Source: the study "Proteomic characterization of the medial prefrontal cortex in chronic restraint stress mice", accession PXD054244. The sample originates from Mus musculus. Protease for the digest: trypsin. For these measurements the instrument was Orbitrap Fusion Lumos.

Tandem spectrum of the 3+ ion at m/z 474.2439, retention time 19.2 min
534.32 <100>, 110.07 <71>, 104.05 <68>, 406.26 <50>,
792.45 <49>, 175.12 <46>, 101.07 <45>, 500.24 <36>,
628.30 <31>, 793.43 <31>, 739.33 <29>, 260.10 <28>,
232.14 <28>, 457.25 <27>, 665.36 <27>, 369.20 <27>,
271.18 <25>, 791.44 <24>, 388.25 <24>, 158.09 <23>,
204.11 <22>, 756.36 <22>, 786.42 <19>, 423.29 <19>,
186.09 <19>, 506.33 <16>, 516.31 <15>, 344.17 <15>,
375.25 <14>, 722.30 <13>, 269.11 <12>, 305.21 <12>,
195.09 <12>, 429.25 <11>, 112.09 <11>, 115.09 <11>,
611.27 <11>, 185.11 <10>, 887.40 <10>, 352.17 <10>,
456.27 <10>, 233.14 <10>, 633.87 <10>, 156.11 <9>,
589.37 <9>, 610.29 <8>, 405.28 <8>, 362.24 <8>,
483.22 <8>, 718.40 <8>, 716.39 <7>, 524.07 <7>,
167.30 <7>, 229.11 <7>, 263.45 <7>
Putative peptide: (tmtpro)-TQMQQMHGR
Assignment confidence: secure
Formula: C51[13C]7H98N18[15N]2O17S2
Monoisotopic mass: 1419.7036 Da
Mass error: +4.4 ppm
Intensity explained: 64%
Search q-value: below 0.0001
Order not fixed by the main ion series: none
Annotated peaks:
b2	534.32
immonium H	110.07
immonium M	104.05
b1	406.26
y1	175.12
immonium Q	101.07
y4	500.24
y5	628.30
b4	793.43
y6-NH3	739.33
y2	232.14
b3	665.36
y3	369.20
y1-NH3	158.09
y6	756.36
a2	506.33
b2-H2O	516.31
MH internal	269.11
whole tag	305.21
HG internal	195.09
immonium R-NH3	112.09
y5-NH3	611.27
y3++	185.11
y7	887.40
y3-NH3	352.17
y4-NH3	483.22